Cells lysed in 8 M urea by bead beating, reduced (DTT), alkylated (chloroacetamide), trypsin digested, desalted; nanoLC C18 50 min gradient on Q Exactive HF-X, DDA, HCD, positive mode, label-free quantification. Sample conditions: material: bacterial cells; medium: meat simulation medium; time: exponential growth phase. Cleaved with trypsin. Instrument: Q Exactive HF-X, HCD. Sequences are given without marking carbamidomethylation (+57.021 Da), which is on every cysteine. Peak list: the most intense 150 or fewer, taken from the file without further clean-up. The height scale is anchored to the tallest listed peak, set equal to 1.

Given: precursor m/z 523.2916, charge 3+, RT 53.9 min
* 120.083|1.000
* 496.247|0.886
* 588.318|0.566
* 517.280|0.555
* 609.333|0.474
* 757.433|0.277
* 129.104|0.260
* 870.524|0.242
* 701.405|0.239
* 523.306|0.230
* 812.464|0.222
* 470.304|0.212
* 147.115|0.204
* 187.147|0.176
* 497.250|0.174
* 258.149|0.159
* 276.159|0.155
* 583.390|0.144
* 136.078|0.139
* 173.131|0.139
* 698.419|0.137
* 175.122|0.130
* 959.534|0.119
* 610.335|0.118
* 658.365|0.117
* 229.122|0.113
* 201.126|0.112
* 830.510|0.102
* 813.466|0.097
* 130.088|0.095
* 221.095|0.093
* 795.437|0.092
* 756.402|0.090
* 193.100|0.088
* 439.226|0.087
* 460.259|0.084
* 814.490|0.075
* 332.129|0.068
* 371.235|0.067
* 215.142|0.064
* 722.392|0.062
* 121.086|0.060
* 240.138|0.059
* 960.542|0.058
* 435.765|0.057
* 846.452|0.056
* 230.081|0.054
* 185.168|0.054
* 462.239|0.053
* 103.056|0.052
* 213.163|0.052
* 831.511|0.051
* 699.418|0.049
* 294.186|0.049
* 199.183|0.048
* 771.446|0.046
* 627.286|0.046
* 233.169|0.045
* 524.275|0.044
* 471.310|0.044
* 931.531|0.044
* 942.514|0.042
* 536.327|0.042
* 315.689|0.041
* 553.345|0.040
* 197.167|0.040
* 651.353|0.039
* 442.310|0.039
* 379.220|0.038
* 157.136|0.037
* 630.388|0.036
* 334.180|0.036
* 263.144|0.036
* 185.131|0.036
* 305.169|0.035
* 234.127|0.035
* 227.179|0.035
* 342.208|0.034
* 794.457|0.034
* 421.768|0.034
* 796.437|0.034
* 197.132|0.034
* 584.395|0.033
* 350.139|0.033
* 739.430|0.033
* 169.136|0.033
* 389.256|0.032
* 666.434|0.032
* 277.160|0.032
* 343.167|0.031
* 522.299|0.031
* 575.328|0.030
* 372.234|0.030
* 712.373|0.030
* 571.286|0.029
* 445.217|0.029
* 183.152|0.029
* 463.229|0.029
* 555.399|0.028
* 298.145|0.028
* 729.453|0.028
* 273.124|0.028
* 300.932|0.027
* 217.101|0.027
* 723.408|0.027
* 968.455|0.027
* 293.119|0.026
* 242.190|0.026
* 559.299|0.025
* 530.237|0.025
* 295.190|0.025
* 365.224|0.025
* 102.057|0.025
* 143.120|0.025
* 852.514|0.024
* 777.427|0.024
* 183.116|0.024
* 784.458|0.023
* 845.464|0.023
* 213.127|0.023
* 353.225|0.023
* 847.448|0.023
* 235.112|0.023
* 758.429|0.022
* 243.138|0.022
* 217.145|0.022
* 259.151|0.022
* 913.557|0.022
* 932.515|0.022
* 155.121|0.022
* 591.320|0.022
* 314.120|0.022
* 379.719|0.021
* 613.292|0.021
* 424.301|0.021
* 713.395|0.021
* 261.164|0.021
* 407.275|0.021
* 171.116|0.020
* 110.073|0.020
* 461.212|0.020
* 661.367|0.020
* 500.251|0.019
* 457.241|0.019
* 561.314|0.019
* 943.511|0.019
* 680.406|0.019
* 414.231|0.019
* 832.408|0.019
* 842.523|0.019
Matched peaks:
m/z 147.12: y1 +K
m/z 276.16: y2 +E
m/z 439.23: y3 +Y
m/z 496.25: y4 +G
m/z 609.33: y5 +L
m/z 305.17: y5++
m/z 756.40: y6 +F
m/z 242.19: b2 +KI
m/z 371.24: b3 +E
m/z 470.30: b4 +V
m/z 583.39: b5 +L
m/z 698.42: b6 +D
m/z 812.46: b7 +N
m/z 959.53: b8 +F
m/z 129.10: y1-H2O
m/z 130.09: y1-NH3
m/z 258.15: y2-H2O
m/z 591.32: y5-H2O
m/z 968.46: y8-NH3
m/z 353.23: b3-H2O
m/z 680.41: b6-H2O
m/z 794.46: b7-H2O
m/z 795.44: b7-NH3
m/z 942.51: b8-NH3
m/z 442.31: a4
m/z 143.12: internal LG-CO
m/z 171.12: internal LG
m/z 185.17: internal VL-CO
m/z 193.10: internal GY-CO
m/z 201.13: internal EV-CO
m/z 213.16: internal VL
m/z 215.14: internal IE-CO
m/z 221.10: internal GY
m/z 229.12: internal EV
m/z 230.08: internal DN
m/z 233.17: internal FL-CO
m/z 243.14: internal IE
m/z 261.16: internal FL
m/z 293.12: internal YE
m/z 332.13: internal GYE-H2O
m/z 334.18: internal LGY
m/z 342.21: internal IEV
m/z 343.17: internal LDN
m/z 350.14: internal GYE
m/z 463.23: internal LGYE
m/z 102.06: imm(E)
m/z 120.08: imm(F)
m/z 136.08: imm(Y)
m/z 121.09: imm(F) 13C
m/z 259.15: y2-H2O 13C
m/z 277.16: y2 13C
m/z 471.31: b4 13C
m/z 497.25: y4 13C
m/z 584.40: b5 13C
m/z 610.34: y5 13C
m/z 699.42: b6 13C
m/z 796.44: b7-NH3 13C
m/z 813.47: b7 13C
m/z 943.51: b8-NH3 13C
m/z 960.54: b8 13C
ID: KIEVLDNFLGYEK
Estimated confidence: 99%
Close rivals: none in contention
Mods: none; Elemental formula: C73H114N16O22; Calculated monoisotopic mass: 1566.8294 Da; Backbone bonds with an ion: 11 of 12; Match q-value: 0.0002; Protein match: Glycosyl transferase family 1 domain-containing protein (CNY62_04685, A0A1D2LXV5); Protein positions: 590-602; Organism: Brochothrix thermosphacta; Observed mass: 1566.853 Da